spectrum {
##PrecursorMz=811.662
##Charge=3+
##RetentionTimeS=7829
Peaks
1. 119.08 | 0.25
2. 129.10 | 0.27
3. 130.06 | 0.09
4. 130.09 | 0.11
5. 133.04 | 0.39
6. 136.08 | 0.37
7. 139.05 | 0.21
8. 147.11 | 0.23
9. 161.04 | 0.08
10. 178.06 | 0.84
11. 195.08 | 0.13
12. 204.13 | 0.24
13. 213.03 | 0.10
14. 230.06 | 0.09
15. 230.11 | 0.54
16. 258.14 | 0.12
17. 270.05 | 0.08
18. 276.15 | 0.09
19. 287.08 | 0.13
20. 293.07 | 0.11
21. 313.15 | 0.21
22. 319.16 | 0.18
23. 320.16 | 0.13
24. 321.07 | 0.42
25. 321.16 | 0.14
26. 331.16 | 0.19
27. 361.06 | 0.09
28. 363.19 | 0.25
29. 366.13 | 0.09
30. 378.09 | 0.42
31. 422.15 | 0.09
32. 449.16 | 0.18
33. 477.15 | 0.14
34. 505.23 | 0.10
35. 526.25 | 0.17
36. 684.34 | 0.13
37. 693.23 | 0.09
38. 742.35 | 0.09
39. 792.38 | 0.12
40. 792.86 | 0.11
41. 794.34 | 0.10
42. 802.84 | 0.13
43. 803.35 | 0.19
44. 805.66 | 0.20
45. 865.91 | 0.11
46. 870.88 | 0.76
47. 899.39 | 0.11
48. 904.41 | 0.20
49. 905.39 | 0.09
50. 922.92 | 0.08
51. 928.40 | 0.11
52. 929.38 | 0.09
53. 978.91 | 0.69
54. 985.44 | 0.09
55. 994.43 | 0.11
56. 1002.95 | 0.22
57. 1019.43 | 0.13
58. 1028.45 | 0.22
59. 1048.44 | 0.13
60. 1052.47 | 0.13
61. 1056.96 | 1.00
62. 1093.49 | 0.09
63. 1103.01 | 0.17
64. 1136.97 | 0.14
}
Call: C[+57.0215]C[+57.0215]GVTDYRDWTDTNYYSEK
Reliability: 0.99
Runners-up: none
Modified residues: carbamidomethylation on C1 and carbamidomethylation on C2
Molecular formula: C103H145N27O38S2
Explained intensity: 55%
Cleavages seen: 13 of 18
Organism: Homo sapiens
Neutral mass: 2431.964 Da
Order taken from the database: Y7-T11, N14-Y15
Ion assignments: 129.10 is y1-H2O; 130.09 is y1-NH3; 133.04 is a1; 136.08 is immonium Y; 147.11 is y1; 258.14 is y2-H2O; 276.15 is y2; 293.07 is a2; 321.07 is b2; 363.19 is y3; 378.09 is b3; 449.16 is a4; 477.15 is b4; 526.25 is y4; 693.23 is b6; 803.35 is y6; 805.66 is precursor-H2O^3; 870.88 is y13^2; 904.41 is y7; 928.40 is y14^2; 978.91 is y15^2; 1019.43 is y8; 1028.45 is y16^2; 1048.44 is y17-NH3^2; 1056.96 is y17^2; 1136.97 is y18^2

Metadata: Organism: Homo sapiens. Sample conditions: material: colorectal tissue, microdissected cells (FFPE); clinical group: normal mucosa. Fragmentation mode: HCD.